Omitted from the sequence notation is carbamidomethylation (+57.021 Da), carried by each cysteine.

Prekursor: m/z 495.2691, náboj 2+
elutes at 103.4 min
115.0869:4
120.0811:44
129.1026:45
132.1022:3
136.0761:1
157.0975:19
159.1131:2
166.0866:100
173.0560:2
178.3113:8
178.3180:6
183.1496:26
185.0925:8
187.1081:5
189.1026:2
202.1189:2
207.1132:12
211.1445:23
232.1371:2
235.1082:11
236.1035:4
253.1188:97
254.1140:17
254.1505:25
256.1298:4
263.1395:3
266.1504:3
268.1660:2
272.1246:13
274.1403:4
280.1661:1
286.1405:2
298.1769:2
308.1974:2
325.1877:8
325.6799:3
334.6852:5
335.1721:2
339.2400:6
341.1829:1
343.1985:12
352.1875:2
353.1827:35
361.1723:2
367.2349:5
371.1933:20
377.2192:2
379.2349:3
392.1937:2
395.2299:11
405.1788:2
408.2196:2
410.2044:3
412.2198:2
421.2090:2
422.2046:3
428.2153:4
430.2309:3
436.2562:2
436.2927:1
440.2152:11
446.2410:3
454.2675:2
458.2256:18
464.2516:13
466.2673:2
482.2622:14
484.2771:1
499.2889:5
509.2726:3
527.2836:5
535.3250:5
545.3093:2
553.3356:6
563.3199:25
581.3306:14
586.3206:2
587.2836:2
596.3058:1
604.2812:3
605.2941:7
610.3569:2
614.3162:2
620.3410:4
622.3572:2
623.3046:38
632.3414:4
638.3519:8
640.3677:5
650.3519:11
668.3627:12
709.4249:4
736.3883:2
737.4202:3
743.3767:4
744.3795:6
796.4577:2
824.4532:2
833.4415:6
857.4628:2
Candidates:
1. GVPLPSSVSF - almost certain, 99%
Mods: none
Mass error: +0.7 ppm
Explained intensity: 68%
Bond coverage: 6 of 9
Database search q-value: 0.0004
Protein: Collagen alpha-1(XV) chain (COL15A1, P39059)
Position in protein: 48-57
Organism: Homo sapiens
Measured neutral mass: 988.524 Da
Stretches of unproven order: G1-V2, P5-S7
Fragment assignments: 166.0866 = y1, 253.1188 = y2, 129.1026 = a2, 120.0811 = F immonium, 623.3046 = y6, 183.1496 = int. PL-CO, 254.1505 = b3, 211.1445 = int. PL, 371.1933 = int. PSSV, 157.0975 = b2, 458.2256 = int. PSSVS, 254.1140 = int. PSS-H2O, 581.3306 = int. PLPSSV, 482.2622 = int. PLPSS, 272.1246 = int. PSS, 235.1082 = y2-H2O, 395.2299 = int. PLPS, 185.0925 = int. PS, 638.3519 = b7, 605.2941 = y6-H2O, 833.4415 = y8, 339.2400 = a4, 367.2349 = b4, 187.1081 = int. SV, 274.1403 = int. SSV, 620.3410 = b7-H2O, 709.4249 = a8, 256.1298 = int. SSV-H2O, 737.4202 = b8, 361.1723 = int. SSVS, 610.3569 = a7, 298.1769 = int. LPS, 421.2090 = y4-H2O, 308.1974 = int. PLP, 824.4532 = b9, 352.1875 = y3, 796.4577 = a9, 736.3883 = y7, 159.1131 = int. SV-CO, 280.1661 = int. LPS-H2O

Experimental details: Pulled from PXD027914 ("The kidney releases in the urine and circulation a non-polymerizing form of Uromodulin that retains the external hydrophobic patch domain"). Source species: Homo sapiens. The sample: method: Orbitrap Fusion Lumos, chymotrypsin digest, EThcD. Enzyme used for proteolysis: chymotrypsin. MS2 fragmentation method: HCD.